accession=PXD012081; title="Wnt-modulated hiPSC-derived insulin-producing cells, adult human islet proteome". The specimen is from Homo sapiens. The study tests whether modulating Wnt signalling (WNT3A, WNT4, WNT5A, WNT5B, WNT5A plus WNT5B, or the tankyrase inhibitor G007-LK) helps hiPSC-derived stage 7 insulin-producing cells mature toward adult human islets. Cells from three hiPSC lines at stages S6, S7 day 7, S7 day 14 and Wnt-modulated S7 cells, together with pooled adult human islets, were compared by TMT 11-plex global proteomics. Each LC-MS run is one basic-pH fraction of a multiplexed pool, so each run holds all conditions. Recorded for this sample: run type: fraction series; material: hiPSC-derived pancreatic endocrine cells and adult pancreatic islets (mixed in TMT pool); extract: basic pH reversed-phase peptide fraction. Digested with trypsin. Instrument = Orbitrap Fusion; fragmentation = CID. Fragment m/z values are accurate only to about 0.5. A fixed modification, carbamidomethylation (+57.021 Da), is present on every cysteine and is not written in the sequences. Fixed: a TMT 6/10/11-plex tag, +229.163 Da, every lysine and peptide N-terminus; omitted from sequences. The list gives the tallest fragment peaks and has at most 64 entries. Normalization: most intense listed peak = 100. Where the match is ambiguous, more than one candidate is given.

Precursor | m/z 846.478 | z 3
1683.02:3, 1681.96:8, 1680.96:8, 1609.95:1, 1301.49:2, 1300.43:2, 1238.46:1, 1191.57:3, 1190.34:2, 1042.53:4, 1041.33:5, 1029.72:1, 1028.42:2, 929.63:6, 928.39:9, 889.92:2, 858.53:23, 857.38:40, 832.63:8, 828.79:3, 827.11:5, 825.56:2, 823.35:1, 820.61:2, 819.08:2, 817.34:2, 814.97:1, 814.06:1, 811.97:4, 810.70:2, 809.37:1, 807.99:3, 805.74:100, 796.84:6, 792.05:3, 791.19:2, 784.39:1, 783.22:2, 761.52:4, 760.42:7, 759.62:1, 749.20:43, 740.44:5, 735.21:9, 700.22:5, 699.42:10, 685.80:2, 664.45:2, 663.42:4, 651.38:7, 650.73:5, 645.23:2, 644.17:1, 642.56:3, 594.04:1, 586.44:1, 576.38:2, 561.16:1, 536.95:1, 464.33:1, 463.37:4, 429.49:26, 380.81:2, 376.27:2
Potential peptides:
1) SLRPEMENNPVLAPPSLSK - 99%
PTMs: only the fixed ones | Elemental formula: C106[13C]8H191N27[15N]2O33S | Monoisotopic mass: 2536.4089 Da | Backbone bonds with an ion: 10 of 18 | Measured neutral mass: 2536.412 Da | Order not shown by the fragments: S1-N9
Peak assignments:
1683.02:3 (none), 1681.96:8 (b13 M+1), 1680.96:8 (b13), 1609.95:1 (none), 1301.49:2 (b9 M+1), 1300.43:2 (b9), 1238.46:1 (none), 1191.57:3 (none), 1190.34:2 (none), 1042.53:4 (none), 1041.33:5 (none), 1029.72:1 (none), 1028.42:2 (none), 929.63:6 (none), 928.39:9 (y7 or y15++), 889.92:2 (none), 858.53:23 (y6 M+1), 857.38:40 (y6), 832.63:8 (none), 828.79:3 (none), 827.11:5 (none), 825.56:2 (none), 823.35:1 (none), 820.61:2 (none), 819.08:2 (none), 817.34:2 (none), 814.97:1 (none), 814.06:1 (none), 811.97:4 (none), 810.70:2 (none), 809.37:1 (none), 807.99:3 (none), 805.74:100 (b12++), 796.84:6 (none), 792.05:3 (none), 791.19:2 (none), 784.39:1 (none), 783.22:2 (none), 761.52:4 (y5 M+1), 760.42:7 (y5), 759.62:1 (none), 749.20:43 (b11++), 740.44:5 (none), 735.21:9 (y18-H2O+++), 700.22:5 (none), 699.42:10 (b10++), 685.80:2 (none), 664.45:2 (y4 M+1), 663.42:4 (y4), 651.38:7 (none), 650.73:5 (b9++), 645.23:2 (none), 644.17:1 (none), 642.56:3 (none), 594.04:1 (none), 586.44:1 (none), 576.38:2 (y3), 561.16:1 (none), 536.95:1 (none), 464.33:1 (y2 M+1), 463.37:4 (y2), 429.49:26 (y6++), 380.81:2 (none), 376.27:2 (y1)